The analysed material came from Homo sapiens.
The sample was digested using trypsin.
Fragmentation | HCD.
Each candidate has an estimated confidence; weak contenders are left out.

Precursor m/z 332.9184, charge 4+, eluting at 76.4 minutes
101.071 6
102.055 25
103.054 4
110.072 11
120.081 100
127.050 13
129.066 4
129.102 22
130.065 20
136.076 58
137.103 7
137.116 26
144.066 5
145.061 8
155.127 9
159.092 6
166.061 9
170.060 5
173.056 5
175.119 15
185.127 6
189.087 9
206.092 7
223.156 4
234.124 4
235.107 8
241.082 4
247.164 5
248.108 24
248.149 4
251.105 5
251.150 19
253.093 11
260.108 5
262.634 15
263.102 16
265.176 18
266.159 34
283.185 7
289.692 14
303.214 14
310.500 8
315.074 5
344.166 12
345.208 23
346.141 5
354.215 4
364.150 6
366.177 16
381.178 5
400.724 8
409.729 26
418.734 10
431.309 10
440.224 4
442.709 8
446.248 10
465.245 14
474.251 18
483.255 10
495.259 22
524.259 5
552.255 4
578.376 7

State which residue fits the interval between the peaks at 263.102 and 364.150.
The gap equals 101.048 and corresponds to threonine (T), which has a residue mass of 101.048.

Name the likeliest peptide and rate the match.
1) FDTEEEFKKR, confident, 99%

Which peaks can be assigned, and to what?
immonium E 102.055 | immonium F 120.081 | y1 175.119 | a2 235.107 | b2 263.102 | y4++ 289.692 | y2 303.214 | y5-H2O++ 345.208 | b3-H2O 346.141 | y5++ 354.215 | b3 364.150 | y6-H2O++ 409.729 | y6++ 418.734 | y3 431.309 | y7-H2O++ 474.251 | y7++ 483.255 | y4 578.376

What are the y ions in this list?
y1, y2, y3, y4, y5, y6 and y7.

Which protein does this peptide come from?
Arginine--tRNA ligase, cytoplasmic (RARS1, P54136), residues 280 to 289.